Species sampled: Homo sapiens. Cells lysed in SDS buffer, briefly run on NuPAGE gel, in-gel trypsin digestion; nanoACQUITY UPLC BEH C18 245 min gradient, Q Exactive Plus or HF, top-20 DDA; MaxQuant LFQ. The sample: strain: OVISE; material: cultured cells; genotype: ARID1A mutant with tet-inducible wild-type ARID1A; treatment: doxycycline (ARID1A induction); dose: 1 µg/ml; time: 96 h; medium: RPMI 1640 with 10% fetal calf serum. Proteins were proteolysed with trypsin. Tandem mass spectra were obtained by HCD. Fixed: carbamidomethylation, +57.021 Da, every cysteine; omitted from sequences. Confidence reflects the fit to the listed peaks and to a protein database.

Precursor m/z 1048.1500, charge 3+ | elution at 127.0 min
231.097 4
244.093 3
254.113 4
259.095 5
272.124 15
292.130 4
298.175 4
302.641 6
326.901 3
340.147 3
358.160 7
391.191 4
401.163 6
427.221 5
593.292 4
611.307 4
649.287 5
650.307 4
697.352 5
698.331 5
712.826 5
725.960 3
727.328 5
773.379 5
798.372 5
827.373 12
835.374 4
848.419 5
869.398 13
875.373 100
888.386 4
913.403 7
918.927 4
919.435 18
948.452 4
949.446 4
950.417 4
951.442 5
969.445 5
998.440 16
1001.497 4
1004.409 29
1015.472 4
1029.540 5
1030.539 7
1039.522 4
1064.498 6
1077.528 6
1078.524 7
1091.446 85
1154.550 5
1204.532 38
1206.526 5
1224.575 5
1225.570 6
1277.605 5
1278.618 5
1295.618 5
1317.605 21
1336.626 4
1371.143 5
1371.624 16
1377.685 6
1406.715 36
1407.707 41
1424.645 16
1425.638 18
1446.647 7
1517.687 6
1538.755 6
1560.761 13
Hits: {"EAAEPLSEPKEDQEAAELLSEPEEESER as its M+1 isotope": "85%"}
Formula: C130H205N33O57 | Bonds covered: 14 of 27 | From protein: E3 ubiquitin-protein ligase RNF213 (RNF213, Q63HN8) | Protein's organism: Homo sapiens | Observed mass: 3141.428 Da (M+1 peak) | Residues whose order the peaks leave open: E1-A3, P5-L6, P9-Q13, E14-A15, P22-E25, S26-R28
Peak labels: internal-DQ (244.093), b3-H2O (254.113), b3 (272.124), internal-PLS (298.175), y3 (391.191), b4 (401.163), b6-H2O (593.292), b6 (611.307), y11-H2O(2+) (650.307), b7 (698.331), b13(2+) (712.826), b8 (827.373), y7 (875.373), b18(2+) (969.445), y8 (1004.409), y9 (1091.446), y10 (1204.532), y11 (1317.605), y24(2+) (1371.143), b13 (1424.645), b13 M+1 (1425.638), y12 (1446.647), y13 (1517.687)